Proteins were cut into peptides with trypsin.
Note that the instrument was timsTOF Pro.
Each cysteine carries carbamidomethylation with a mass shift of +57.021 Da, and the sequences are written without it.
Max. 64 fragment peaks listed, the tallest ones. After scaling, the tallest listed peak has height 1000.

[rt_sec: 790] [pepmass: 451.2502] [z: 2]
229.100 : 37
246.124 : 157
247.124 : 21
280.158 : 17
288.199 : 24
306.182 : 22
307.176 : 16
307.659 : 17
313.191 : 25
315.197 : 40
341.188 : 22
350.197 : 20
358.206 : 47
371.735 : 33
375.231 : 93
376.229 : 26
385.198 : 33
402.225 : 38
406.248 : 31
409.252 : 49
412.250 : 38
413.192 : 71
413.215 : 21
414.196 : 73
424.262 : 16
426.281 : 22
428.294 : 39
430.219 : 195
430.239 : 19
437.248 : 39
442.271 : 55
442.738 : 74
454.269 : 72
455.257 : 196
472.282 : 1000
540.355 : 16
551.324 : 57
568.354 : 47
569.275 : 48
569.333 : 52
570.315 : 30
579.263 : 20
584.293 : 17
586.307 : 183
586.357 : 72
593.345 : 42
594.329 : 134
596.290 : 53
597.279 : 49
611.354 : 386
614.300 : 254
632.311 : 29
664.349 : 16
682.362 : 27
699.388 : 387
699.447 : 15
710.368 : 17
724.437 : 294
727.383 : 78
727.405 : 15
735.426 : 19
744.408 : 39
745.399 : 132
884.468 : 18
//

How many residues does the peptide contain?
Its length is 7 residues.

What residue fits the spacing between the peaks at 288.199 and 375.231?
The gap equals 87.032 and corresponds to serine (S), which has a residue mass of 87.032.

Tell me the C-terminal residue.
Arginine (R).

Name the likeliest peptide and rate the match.
- CLRPSLR, probability 0.95

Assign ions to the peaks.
{"246.124": "a2", "288.199": "y2", "306.182": "y5-NH3^2+", "341.188": "internal-RPS", "358.206": "y3-NH3", "375.231": "y3", "402.225": "a3", "413.192": "b3-NH3", "430.219": "b3", "442.738": "p-NH3^2+", "454.269": "y4-H2O", "455.257": "y4-NH3", "472.282": "y4", "586.307": "a5", "596.290": "b5-H2O", "597.279": "b5-NH3", "611.354": "y5-NH3", "614.300": "b5", "699.388": "a6", "724.437": "y6-NH3", "727.383": "b6"}

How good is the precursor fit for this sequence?
The theoretical value, m/z 451.2555, yields a relative error of -11.6 ppm.

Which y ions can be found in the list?
y2, y3 and y4.

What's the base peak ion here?
Identity of m/z 472.282: y4 - the last 4 residues (PSLR), charge 1+.

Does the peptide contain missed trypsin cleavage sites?
Missed cleavages: none.